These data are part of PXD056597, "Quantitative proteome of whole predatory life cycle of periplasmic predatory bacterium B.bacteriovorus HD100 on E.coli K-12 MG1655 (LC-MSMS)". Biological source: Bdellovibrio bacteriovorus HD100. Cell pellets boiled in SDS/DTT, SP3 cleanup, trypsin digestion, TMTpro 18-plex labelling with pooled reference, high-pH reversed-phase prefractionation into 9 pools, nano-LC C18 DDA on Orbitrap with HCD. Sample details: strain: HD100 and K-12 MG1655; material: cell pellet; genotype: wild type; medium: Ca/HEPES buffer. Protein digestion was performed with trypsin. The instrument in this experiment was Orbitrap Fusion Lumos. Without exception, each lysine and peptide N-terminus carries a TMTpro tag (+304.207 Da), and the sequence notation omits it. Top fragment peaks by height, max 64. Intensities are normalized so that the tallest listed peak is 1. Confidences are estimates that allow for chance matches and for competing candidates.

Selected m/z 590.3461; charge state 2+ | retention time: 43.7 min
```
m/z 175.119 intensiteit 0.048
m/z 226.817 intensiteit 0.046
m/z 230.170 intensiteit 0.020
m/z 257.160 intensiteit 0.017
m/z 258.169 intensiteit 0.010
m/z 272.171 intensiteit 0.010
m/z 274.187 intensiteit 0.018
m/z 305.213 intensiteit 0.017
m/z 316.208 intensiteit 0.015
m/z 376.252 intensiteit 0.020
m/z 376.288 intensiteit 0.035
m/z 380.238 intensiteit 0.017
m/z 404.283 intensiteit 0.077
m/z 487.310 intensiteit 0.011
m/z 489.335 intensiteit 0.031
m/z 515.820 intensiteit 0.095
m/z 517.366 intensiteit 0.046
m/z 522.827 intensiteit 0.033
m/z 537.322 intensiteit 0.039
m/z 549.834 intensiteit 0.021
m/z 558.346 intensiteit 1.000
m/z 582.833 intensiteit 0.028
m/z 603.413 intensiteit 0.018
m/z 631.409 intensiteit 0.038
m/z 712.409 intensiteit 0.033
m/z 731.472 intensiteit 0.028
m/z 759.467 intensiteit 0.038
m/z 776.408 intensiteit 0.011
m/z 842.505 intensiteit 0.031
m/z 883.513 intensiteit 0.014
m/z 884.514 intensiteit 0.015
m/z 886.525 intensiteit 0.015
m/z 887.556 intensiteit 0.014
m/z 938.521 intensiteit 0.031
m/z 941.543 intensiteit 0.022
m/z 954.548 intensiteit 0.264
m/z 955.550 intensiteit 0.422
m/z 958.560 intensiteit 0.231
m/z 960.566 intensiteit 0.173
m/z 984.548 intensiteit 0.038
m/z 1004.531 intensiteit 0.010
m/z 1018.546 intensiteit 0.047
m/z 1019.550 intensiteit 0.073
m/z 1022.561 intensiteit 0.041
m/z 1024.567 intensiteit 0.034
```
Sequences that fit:
* VLNQM[Oxidation]VR - 90%
PTMs: oxidation on M5
Molecular formula: C44[13C]7H91N13[15N]2O14S
Calculated monoisotopic mass: 1178.6766 Da
Share of listed intensity explained: 44%
Bonds covered: 6 of 6
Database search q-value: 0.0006
Order taken from the database: none
Identified fragments:
| m/z | ion |
|---|---|
| 175.119 | y(1) |
| 257.160 | y(2)-NH3 |
| 274.187 | y(2) |
| 305.213 | whole tag |
| 376.288 | a(1) |
| 404.283 | b(1) |
| 517.366 | b(2) |
| 558.346 | precursor-CH4SO^2 |
| 603.413 | a(3) |
| 631.409 | b(3) |
| 712.409 | y(6)-CH4SO |
| 731.472 | a(4) |
| 759.467 | b(4) |
| 776.408 | y(6) |
| 842.505 | b(5)-CH4SO |